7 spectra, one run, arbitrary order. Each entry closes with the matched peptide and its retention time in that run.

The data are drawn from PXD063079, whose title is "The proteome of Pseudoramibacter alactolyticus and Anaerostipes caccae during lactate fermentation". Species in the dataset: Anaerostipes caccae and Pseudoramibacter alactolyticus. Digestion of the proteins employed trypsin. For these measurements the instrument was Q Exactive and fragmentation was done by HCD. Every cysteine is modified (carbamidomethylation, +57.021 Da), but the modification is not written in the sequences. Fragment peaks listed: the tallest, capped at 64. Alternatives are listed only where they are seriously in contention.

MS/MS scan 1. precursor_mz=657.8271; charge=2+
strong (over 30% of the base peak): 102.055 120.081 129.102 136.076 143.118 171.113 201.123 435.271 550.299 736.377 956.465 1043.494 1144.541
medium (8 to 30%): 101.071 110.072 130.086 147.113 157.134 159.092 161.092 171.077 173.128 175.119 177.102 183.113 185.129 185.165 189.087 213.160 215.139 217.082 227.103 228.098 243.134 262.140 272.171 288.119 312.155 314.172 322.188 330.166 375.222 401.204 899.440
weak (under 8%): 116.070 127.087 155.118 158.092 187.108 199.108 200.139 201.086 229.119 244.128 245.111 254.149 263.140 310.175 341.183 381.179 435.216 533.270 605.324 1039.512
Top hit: AVTSGYWN[Deamidated]LFR [confident]
Labelled peaks: 175.119 y(1) | 322.188 y(2) | 435.271 y(3) | 550.299 y(4) | 736.377 y(5) | 899.440 y(6) | 956.465 y(7) | 1043.494 y(8) | 1144.541 y(9) | 171.113 b(2) | 158.092 y(1)-NH3 | 533.270 y(4)-NH3 | 254.149 b(3)-H2O | 341.183 b(4)-H2O | 143.118 a(2) | 161.092 int. TS-CO | 171.077 int. TS-H2O | 173.128 int. VT-CO | 183.113 int. VT-H2O | 189.087 int. TS | 201.123 int. VT | 229.119 int. N[Deamidated]L | 120.081 imm. F | 136.076 imm. Y | 159.092 imm. W
Retention time: 45.4 min

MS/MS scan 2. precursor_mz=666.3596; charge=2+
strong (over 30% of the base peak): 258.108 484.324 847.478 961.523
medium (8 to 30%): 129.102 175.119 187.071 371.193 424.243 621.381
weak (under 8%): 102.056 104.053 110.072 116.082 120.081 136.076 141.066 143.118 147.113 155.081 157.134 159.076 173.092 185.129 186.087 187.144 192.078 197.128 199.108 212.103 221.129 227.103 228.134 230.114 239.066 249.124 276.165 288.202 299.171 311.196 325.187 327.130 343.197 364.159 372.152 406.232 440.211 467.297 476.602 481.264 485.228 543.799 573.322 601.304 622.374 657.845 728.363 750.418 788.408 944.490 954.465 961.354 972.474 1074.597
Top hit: AN[Deamidated]ALNPEHPVLR [confident]
Labelled peaks: 175.119 y(1) | 288.202 y(2) | 484.324 y(4) | 621.381 y(5) | 750.418 y(6) | 847.478 y(7) | 424.243 y(7)++ | 961.523 y(8) | 481.264 y(8)++ | 1074.597 y(9) | 573.322 y(10)++ | 187.071 b(2) | 258.108 b(3) | 371.193 b(4) | 467.297 y(4)-NH3 | 944.490 y(8)-NH3 | 159.076 a(2) | 230.114 a(3) | 343.197 a(4) | 657.845 parent-NH3++ | 157.134 int. AL-CO | 185.129 int. AL | 197.128 int. PV | 199.108 int. PE-CO | 212.103 int. NP | 227.103 int. PE | 228.134 int. LN | 299.171 int. ALN | 325.187 int. LNP | 364.159 int. PEH | 102.056 imm. E | 110.072 imm. H
Retention time: 22.4 min

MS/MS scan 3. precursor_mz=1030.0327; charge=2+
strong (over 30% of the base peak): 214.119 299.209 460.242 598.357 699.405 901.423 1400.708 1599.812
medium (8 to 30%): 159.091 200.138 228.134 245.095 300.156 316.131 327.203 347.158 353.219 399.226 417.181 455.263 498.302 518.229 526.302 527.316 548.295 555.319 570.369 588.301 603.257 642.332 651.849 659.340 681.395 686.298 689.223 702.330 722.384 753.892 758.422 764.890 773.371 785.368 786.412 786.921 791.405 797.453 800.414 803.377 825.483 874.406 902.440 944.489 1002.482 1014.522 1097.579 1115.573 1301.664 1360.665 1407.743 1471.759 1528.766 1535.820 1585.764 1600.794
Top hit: AKELGVTPM[Oxidation]ATWVAGALGGVD [fairly confident]; alternatively AKELGVTP[Oxidation]MATWVAGALGGVD [doubtful]
The doubt is over which residue is modified.
Labelled peaks (first sequence): 347.158 y(4) | 460.242 y(5) | 588.301 y(7) | 659.340 y(8) | 944.489 y(10) | 1360.665 y(14) | 200.138 b(2) | 598.357 b(6) | 699.405 b(7) | 1014.522 b(10) | 1115.573 b(11) | 1301.664 b(12) | 1400.708 b(13) | 1471.759 b(14) | 1528.766 b(15) | 764.890 b(15)++ | 1599.812 b(16) | 800.414 b(16)++ | 681.395 b(7)-H2O | 1097.579 b(11)-H2O | 642.332 b(12)-H2O++ | 1535.820 b(16)-CH4SO | 791.405 b(16)-H2O++ | 214.119 int. GGV | 228.134 int. VAG | 245.095 int. PM[Oxidation] | 300.156 int. ELG | 316.131 int. PM[Oxidation]A | 327.203 int. LGGV | 399.226 int. ELGV | 417.181 int. TPM[Oxidation]A | 603.257 int. PM[Oxidation]ATW | 702.330 int. PM[Oxidation]ATWV | 159.091 imm. W
Retention time: 51.1 min

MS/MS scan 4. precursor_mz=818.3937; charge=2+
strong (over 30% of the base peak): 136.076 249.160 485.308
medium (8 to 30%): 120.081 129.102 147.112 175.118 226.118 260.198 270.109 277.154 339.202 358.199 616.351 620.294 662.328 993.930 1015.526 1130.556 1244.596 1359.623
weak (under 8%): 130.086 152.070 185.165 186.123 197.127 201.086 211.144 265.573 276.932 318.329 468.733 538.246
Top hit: IYDNN[Deamidated]GNDLMPQIK [confident]
Labelled peaks: 147.112 y(1) | 260.198 y(2) | 485.308 y(4) | 616.351 y(5) | 1015.526 y(9) | 1130.556 y(10) | 1244.596 y(11) | 1359.623 y(12) | 277.154 b(2) | 129.102 y(1)-H2O | 130.086 y(1)-NH3 | 249.160 a(2) | 226.118 int. PQ | 339.202 int. PQI | 136.076 imm. Y
Retention time: 35.0 min

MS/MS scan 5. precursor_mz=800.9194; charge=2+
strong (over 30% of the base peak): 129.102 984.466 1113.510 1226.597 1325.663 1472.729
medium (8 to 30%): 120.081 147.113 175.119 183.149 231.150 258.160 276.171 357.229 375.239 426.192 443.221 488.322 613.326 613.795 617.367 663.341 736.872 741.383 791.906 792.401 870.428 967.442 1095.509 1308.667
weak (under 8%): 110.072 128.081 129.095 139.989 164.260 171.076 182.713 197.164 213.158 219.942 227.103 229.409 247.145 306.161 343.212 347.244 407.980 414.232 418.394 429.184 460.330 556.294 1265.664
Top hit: KFVIENEQGLHMR [confident]
Labelled peaks: 175.119 y(1) | 306.161 y(2) | 443.221 y(3) | 613.326 y(5) | 741.383 y(6) | 870.428 y(7) | 984.466 y(8) | 1113.510 y(9) | 1226.597 y(10) | 613.795 y(10)++ | 1325.663 y(11) | 663.341 y(11)++ | 1472.729 y(12) | 736.872 y(12)++ | 276.171 b(2) | 375.239 b(3) | 488.322 b(4) | 617.367 b(5) | 426.192 y(3)-NH3 | 967.442 y(8)-NH3 | 1095.509 y(9)-H2O | 258.160 b(2)-H2O | 357.229 b(3)-H2O | 347.244 a(3) | 460.330 a(4) | 791.906 parent-H2O++ | 792.401 parent-NH3++ | 213.158 int. VI | 247.145 int. FV | 110.072 imm. H | 120.081 imm. F
Retention time: 25.2 min

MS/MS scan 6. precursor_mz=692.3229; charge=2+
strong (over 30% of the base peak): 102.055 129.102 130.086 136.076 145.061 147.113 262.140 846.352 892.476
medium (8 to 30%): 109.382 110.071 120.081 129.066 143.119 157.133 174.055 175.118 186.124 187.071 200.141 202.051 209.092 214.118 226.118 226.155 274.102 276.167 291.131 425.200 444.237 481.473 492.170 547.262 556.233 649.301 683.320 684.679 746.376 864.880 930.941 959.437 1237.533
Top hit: SGEW[Dioxidation]PKEIYDK [fairly confident]
Labelled peaks: 147.113 y(1) | 262.140 y(2) | 425.200 y(3) | 892.476 y(7) | 145.061 b(2) | 274.102 b(3) | 492.170 b(4) | 846.352 b(7) | 959.437 b(8) | 1237.533 b(10) | 129.102 y(1)-H2O | 130.086 y(1)-NH3 | 547.262 y(8)-NH3++ | 683.320 parent-H2O++ | 187.071 int. GE | 226.155 int. PK | 102.055 imm. E | 136.076 imm. Y
Retention time: 20.8 min

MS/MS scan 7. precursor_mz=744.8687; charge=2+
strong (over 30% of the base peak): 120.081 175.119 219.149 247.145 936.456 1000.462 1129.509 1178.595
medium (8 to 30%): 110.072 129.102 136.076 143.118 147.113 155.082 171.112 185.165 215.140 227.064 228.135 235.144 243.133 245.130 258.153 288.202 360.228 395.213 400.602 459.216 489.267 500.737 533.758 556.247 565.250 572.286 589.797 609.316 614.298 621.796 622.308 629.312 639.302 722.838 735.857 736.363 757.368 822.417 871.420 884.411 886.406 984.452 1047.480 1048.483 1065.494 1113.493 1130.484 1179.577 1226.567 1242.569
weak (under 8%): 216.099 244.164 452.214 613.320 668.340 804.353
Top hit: FVIENEQGLHM[Oxidation]R [fairly confident]; alternatively FVIENEQGLH[Oxidation]MR [doubtful]
The doubt is over which residue is modified.
Labelled peaks (first sequence): 175.119 y(1) | 459.216 y(3) | 629.312 y(5) | 757.368 y(6) | 886.406 y(7) | 1000.462 y(8) | 500.737 y(8)++ | 1129.509 y(9) | 565.250 y(9)++ | 1242.569 y(10) | 621.796 y(10)++ | 247.145 b(2) | 360.228 b(3) | 489.267 b(4) | 258.153 y(2)-CH4SO | 395.213 y(3)-CH4SO | 822.417 y(7)-CH4SO | 936.456 y(8)-CH4SO | 556.247 y(9)-H2O++ | 1178.595 y(10)-CH4SO | 589.797 y(10)-CH4SO++ | 219.149 a(2) | 735.857 parent-H2O++ | 736.363 parent-NH3++ | 143.118 int. GL-CO | 171.112 int. GL | 215.140 int. IE-CO | 243.133 int. IE | 110.072 imm. H | 120.081 imm. F
Retention time: 28.6 min